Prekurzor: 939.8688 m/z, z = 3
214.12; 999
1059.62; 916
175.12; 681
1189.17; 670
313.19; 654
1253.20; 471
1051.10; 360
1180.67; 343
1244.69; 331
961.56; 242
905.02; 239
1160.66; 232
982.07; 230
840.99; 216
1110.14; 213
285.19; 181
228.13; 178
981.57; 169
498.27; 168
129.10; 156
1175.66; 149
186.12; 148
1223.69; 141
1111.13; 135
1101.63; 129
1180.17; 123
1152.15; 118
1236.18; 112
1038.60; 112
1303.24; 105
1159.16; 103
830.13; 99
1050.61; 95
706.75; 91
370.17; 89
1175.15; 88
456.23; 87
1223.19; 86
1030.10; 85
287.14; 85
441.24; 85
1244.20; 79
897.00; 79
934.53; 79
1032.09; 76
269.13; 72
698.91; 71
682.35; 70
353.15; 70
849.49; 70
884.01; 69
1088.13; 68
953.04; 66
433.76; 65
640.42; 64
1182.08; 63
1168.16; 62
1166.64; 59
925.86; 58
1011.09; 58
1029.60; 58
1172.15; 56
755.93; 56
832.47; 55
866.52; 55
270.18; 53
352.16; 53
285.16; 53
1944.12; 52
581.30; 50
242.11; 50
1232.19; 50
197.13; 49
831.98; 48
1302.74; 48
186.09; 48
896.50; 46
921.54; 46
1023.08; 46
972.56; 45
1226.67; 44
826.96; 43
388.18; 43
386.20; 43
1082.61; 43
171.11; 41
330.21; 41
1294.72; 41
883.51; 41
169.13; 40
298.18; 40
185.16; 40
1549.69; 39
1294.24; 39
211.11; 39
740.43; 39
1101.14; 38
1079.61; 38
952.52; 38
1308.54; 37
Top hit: [Carbamyl]-GLVQGTTPVLQGLNGAVFRPEVPLRR
Probability: 0.99
Could also be: nothing close
PTMs: carbamylation on the N-terminus | Theoretical neutral mass: 2816.5773 Da | Precursor mass error: +2.6 ppm | Explained intensity: 72% | Observed mass: 2816.585 Da
Annotated peaks: 169.13 (int. PV-28) | 171.11 (int. GL) | 175.12 (y1) | 186.09 (int. QG) | 186.12 (a2) | 197.13 (int. PV) | 214.12 (b2) | 228.13 (int. VQ) | 269.13 (int. QGT-18) | 285.16 (int. VQG) | 285.19 (a3) | 287.14 (int. QGT) | 298.18 (int. TPV) | 313.19 (b3) | 386.20 (int. VQGT) | 388.18 (int. QGTT) | 433.76 (y7^2) | 441.24 (b4) | 498.27 (b5) | 581.30 (b6-18) | 640.42 (y5) | 682.35 (b7-18) | 698.91 (y12^2) | 755.93 (y13^2) | 831.98 (y15-18^2) | 832.47 (y15-17^2) | 840.99 (y15^2) | 849.49 (y7-17) | 866.52 (y7) | 896.50 (y16-17^2) | 897.00 (y16-17^2 iso1) | 905.02 (y16^2) | 953.04 (y17-17^2) | 961.56 (y17^2) | 1011.09 (y18^2) | 1050.61 (y19-18^2) | 1051.10 (y19-17^2) | 1059.62 (y19^2) | 1101.14 (y20-18^2) | 1101.63 (y20-17^2) | 1110.14 (y20^2) | 1152.15 (y21-17^2) | 1160.66 (y21^2) | 1180.17 (y22-18^2) | 1180.67 (y22-17^2) | 1189.17 (y22^2) | 1244.69 (y23-17^2) | 1253.20 (y23^2) | 1294.24 (y24-17^2) | 1302.74 (y24^2) | 1303.24 (y24^2 iso1)

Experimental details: Sample source (organism): Homo sapiens. Fragmentation technique: HCD.